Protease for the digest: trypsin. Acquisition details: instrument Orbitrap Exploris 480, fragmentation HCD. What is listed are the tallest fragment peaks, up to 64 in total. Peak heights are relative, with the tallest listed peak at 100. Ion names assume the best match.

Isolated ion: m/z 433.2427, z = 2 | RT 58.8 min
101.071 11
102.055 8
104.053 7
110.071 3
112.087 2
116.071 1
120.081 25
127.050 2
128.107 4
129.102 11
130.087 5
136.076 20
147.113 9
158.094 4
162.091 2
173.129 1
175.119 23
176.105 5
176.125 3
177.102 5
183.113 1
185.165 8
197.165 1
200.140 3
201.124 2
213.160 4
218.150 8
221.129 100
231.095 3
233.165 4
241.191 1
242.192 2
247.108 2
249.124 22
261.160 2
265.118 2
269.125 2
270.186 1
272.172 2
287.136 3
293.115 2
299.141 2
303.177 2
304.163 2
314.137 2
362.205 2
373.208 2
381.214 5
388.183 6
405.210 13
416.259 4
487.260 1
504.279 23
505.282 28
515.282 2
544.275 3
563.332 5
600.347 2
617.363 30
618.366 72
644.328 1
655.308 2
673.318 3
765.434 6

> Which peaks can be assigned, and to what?
221.13 -> a_2 | 617.36 -> y_5 | 120.08 -> imm. F | 504.28 -> y_4 | 175.12 -> y_1 | 249.12 -> b_2 | 405.21 -> y_3 | 185.17 -> int(LV-CO) | 102.06 -> imm. E | 388.18 -> y_3-NH3 | 233.17 -> int(FL-CO) | 213.16 -> int(LV) | 158.09 -> y_1-NH3 | 287.14 -> y_2-NH3 | 304.16 -> y_2 | 112.09 -> imm. R-NH3 | 362.21 -> b_3 | 261.16 -> int(FL) | 201.12 -> int(VT) | 173.13 -> int(VT-CO) | 183.11 -> int(VT-H2O)

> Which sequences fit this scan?
TFLVTER
Reliability: 0.99
Another precursor seems to contribute: AKIDSLEYYAK, charge 3, m/z 434.23; its peaks: 147.11 -> y_1 | 200.14 -> b_2 | 218.15 -> y_2 | 381.21 -> y_3 | 515.28 -> b_5 | 544.28 -> y_4 | 673.32 -> y_5